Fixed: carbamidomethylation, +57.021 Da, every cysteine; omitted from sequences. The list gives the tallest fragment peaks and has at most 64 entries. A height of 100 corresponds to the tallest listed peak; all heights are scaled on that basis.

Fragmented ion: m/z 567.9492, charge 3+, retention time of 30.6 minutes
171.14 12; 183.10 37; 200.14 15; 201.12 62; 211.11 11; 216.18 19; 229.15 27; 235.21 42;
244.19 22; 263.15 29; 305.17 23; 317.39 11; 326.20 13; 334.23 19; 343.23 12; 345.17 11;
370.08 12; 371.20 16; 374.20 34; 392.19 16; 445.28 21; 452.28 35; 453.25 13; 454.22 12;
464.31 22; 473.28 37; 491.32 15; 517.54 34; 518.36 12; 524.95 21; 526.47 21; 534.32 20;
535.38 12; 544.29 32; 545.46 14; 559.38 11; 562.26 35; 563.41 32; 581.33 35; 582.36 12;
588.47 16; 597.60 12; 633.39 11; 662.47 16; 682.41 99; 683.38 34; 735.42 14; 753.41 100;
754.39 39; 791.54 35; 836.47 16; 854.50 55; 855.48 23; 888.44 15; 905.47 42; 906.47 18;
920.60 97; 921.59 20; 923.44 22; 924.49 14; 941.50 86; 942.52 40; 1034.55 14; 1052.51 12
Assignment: EVYVAAQSTATEFSAK (99%)
Bonds covered: 11 of 15
Observed mass: 1700.826 Da
Residues whose order the peaks leave open: E1-V2, S14-K16
Ions assigned: y3 305.17, y4 452.28, y5 581.33, y6 682.41, y7 753.41, y8 854.50, y9 941.50, b2 229.15, b3 392.19, b4 491.32, b6 633.39, y2-H2O 200.14, y7-H2O 735.42, y8-H2O 836.47, y9-H2O 923.44, y10-NH3 1052.51, y10-H2O^2 526.47, b2-H2O 211.11, b3-H2O 374.20, b4-H2O 473.28, b5-H2O 544.29, a2 201.12, a5 534.32, y4 13C 453.25, b5-H2O 13C 545.46, y5 13C 582.36, y6 13C 683.38, y7 13C 754.39, y8 13C 855.48, y9-H2O 13C 924.49, y9 13C 942.52

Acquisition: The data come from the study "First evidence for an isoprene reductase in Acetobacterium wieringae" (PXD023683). Conditions of this sample: organism: enrichment culture (Acetobacterium wieringae and Comamonas sp.); material: cells; medium: H2/bicarbonate minimal medium; treatment: isoprene; time: 10 days. Digested with trypsin. How were the spectra acquired? On Orbitrap Fusion Lumos, using HCD. The fragment scans are low resolution (about ±0.5 m/z).